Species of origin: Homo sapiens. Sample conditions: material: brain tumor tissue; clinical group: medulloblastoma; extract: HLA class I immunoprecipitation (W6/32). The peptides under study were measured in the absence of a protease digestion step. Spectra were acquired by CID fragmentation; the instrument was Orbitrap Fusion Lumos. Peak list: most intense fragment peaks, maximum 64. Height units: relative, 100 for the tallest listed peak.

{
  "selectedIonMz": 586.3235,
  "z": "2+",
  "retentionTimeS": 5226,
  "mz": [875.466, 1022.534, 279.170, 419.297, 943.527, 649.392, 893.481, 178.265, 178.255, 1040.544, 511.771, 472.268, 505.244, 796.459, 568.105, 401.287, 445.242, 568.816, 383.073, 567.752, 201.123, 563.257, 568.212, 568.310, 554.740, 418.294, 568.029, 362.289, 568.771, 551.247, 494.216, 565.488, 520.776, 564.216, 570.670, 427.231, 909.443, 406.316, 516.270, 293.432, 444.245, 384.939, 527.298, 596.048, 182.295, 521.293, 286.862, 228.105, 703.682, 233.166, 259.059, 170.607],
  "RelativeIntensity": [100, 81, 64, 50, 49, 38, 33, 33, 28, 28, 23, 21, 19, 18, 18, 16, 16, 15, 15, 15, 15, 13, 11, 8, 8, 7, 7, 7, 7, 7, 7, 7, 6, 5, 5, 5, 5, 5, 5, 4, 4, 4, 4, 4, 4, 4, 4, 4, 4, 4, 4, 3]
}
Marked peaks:
279.17: y2 +FL
521.29: y4 +EI
649.39: y5 +K
796.46: y6 +F
943.53: y7 +F
472.27: y7^2
893.48: b7
1040.54: b8 +F
520.78: b8^2
505.24: b4-H2O
875.47: b7-H2O
1022.53: b8-H2O
511.77: b8-H2O^2
201.12: a2
Likeliest peptide: EVFFKEIFL
Confidence: 99%
Mods: none
Chemical formula: C60H86N10O14
Share of listed intensity explained: 57%
Cleavages seen: 6 of 8
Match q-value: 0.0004
Precursor neutral mass: 1170.632 Da
Stretches of unproven order: E1-V2, E6-I7